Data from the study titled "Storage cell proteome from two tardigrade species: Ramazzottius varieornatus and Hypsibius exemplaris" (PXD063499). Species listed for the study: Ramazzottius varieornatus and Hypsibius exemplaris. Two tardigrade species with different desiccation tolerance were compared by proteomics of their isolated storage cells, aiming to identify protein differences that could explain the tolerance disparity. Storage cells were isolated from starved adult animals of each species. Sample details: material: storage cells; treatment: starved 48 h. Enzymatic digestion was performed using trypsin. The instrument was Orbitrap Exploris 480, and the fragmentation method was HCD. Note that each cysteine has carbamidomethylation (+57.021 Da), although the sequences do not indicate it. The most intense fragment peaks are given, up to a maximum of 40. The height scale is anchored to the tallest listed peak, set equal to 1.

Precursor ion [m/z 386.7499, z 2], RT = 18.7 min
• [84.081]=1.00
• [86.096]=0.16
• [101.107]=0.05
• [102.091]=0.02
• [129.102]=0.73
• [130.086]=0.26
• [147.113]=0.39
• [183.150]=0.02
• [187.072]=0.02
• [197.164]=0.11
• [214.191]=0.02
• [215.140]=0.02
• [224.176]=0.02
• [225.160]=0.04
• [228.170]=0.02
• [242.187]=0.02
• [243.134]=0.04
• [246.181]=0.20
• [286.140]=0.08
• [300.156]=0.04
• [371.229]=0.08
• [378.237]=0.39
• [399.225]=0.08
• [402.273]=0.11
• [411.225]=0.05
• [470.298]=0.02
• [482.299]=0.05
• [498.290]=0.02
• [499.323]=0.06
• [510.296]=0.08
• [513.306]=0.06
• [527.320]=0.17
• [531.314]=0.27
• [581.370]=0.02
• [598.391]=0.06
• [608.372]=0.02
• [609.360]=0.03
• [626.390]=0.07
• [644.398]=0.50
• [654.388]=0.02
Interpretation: KLEGVVK
Estimated confidence: 0.99
PTMs: none
Calculated monoisotopic mass: 771.4854 Da
Mass error: -0.2 ppm
Share of listed intensity explained: 95%
Bonds covered: 5 of 6
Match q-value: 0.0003
Precursor neutral mass: 771.485 Da
What each peak is:
mz,ion
84.081,imm(K-NH3)
86.096,imm(L/I)
101.107,a1
129.102,y1-H2O
130.086,y1-NH3
147.113,y1
187.072,int(EG)
214.191,a2
215.140,int(LE-CO)
224.176,b2-H2O
225.160,b2-NH3
228.170,y2-H2O
242.187,b2
243.134,int(LE)
246.181,y2
286.140,int(EGV)
300.156,int(LEG)
371.229,b3
378.237,precursor-NH3++
399.225,int(LEGV)
402.273,y4
411.225,b4-NH3
499.323,a5
510.296,b5-NH3
513.306,y5-H2O
527.320,b5
531.314,y5
598.391,a6
608.372,b6-H2O
609.360,b6-NH3
626.390,b6
644.398,y6